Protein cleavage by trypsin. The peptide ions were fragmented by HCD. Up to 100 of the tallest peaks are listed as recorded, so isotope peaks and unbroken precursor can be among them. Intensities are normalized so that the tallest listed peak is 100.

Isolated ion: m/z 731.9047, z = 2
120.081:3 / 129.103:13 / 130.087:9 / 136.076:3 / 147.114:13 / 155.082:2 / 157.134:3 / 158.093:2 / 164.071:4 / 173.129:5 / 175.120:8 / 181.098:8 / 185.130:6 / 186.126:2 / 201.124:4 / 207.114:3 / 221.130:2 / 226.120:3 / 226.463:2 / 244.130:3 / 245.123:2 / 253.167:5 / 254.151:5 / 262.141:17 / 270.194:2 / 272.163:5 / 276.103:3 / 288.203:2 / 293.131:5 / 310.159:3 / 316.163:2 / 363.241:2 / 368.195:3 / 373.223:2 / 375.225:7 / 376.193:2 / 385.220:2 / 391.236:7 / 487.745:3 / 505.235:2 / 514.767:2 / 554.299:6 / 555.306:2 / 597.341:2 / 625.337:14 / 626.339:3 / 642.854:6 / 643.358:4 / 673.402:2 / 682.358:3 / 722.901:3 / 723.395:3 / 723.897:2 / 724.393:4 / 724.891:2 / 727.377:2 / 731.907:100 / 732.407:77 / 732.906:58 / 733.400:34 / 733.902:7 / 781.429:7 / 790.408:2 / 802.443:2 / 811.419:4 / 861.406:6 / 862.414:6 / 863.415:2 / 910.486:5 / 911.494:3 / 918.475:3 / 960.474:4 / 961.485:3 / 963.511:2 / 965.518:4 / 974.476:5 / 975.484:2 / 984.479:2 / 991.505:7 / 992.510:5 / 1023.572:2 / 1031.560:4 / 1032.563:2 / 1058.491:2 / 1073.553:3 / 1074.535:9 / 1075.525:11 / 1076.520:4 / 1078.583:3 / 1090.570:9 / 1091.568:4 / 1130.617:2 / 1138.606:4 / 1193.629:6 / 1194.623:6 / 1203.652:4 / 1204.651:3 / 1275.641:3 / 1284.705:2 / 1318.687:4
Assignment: IRDLYEQIVASR (confidence 99%)
Calculated mass: 1461.7940 Da | Precursor mass error: +0.6 ppm | Order not fixed by the main ion series: I1-R2, A10-S11
Ions assigned: 175.12 (y1), 673.40 (y6), 802.44 (y7), 965.52 (y8), 1078.58 (y9), 1193.63 (y10), 270.19 (b2), 385.22 (b3), 790.41 (b6), 918.48 (b7), 1031.56 (b8), 1130.62 (b9), 158.09 (y1-17), 245.12 (y2-17), 316.16 (y3-17), 253.17 (b2-17), 368.20 (b3-17), 722.90 (prec-18^2+), 723.40 (prec-17^2+), 731.91 (prec^2+), 136.08 (immonium Y), 723.90 (prec-17^2+ iso1), 732.41 (prec^2+ iso1), 732.91 (prec^2+ iso2), 1032.56 (b8 iso1), 1194.62 (y10 iso1)